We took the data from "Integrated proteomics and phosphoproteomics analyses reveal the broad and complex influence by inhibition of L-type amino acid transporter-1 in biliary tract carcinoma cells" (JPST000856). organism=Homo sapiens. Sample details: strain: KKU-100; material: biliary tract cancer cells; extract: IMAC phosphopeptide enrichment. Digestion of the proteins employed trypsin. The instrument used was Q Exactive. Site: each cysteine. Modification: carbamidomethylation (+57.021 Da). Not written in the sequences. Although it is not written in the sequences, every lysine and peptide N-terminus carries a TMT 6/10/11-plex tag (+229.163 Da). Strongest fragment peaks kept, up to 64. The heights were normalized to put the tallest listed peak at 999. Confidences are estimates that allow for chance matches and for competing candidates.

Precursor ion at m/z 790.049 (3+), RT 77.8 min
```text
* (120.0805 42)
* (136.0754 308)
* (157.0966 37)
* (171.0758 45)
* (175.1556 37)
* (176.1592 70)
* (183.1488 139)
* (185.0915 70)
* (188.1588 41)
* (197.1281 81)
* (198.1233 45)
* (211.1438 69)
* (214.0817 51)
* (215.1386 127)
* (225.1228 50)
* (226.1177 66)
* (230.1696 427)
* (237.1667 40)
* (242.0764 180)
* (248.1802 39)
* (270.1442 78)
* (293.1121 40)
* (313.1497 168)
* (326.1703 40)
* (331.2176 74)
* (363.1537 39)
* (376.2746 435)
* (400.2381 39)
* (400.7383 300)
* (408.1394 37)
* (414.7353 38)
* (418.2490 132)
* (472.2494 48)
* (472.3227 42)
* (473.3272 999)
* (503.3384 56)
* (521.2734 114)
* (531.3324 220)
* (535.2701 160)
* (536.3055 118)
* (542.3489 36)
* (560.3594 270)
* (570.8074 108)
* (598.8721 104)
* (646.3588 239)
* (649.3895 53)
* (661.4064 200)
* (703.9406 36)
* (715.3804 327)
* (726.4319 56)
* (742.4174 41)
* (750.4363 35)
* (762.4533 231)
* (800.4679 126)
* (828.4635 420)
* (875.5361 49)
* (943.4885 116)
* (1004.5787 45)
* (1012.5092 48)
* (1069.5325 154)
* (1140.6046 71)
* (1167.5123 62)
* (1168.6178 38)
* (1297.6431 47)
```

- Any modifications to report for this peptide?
  Yes. To report: phosphorylation on S5 and phosphorylation on S8.

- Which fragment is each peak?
  y1 +K 376.27, y2 +P 473.33, y2 2+ 237.17, y3 +S 560.36, y4 +T 661.41, y5 +T 762.45, y6 +L 875.54, y7 +E 1004.58, b1 +T 331.22, b2 +S 418.25, b3 +I 531.33, b4 +D 646.36, y3-H2O 542.35, b2-H2O 400.24, b5-H3PO4 715.38, b6-H3PO4 828.46, b7-H3PO4 943.49, b9-H3PO4 1167.51, a3 503.34, internal-GV 157.10, internal-SP 185.09, internal-LT-H2O 197.13, internal-LT 215.14, cleaved tag 230.17

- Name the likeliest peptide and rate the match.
  TSIDS[Phospho]IDS[Phospho]GVELTTSPK (0.99)

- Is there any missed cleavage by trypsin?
  No.

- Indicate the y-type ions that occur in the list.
  y1, y2, y3, y4, y5, y6 and y7.

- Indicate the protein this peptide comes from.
  Monocarboxylate transporter 7 (SLC16A6, O15403), residues 233 to 249.